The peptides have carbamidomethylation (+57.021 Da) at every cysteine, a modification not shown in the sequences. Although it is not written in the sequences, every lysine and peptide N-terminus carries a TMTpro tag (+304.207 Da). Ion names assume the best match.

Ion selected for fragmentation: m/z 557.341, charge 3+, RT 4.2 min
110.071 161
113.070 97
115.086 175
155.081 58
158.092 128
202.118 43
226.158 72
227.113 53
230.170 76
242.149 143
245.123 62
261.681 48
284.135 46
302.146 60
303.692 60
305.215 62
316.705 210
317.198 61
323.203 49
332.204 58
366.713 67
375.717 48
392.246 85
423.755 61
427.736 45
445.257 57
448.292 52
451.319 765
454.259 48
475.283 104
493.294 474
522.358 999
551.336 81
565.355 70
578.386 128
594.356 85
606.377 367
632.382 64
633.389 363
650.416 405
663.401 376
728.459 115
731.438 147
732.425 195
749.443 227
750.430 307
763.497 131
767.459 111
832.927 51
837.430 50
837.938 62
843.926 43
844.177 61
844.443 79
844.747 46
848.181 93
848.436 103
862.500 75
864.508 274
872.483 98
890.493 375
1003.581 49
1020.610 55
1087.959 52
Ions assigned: 451.319 is y1, 522.358 is y2, 261.681 is y2^2, 650.416 is y3, 763.497 is y4, 392.246 is b1, 493.294 is b2, 606.377 is b3, 663.401 is b4, 750.430 is b5, 454.259 is b6^2, 1020.610 is b7, 633.389 is y3-NH3, 317.198 is y3-NH3^2, 475.283 is b2-H2O, 732.425 is b5-H2O, 890.493 is b6-NH3, 445.257 is b6-H2O^2, 1003.581 is b7-NH3, 578.386 is a3, 551.336 is p-H2O^3, 227.113 is internal SR[Deamidated]-H2O, 242.149 is internal LQ, 245.123 is internal SR[Deamidated], 284.135 is internal GSR[Deamidated]-H2O, 302.146 is internal GSR[Deamidated], 305.215 is intact tag
Plausible peptides:
1) STIGSR[Deamidated]LQAK (confidence 0.90)
Modified residues: citrullination on R6; Elemental formula: C60[13C]14H130N16[15N]4O22; Backbone bonds with an ion: 9 of 9; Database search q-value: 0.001; Source protein: Auxilin (DNAJC6, O75061); Neutral mass: 1669.001 Da

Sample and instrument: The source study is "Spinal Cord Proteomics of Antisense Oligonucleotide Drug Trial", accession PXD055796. Species of origin: Homo sapiens. Experimental condition: run type: fraction series; material: spinal cord tissue; extract: high-pH reversed-phase peptide fraction; fraction: 05. The proteins underwent trypsin digestion. Spectra were recorded on Orbitrap Astral using HCD fragmentation.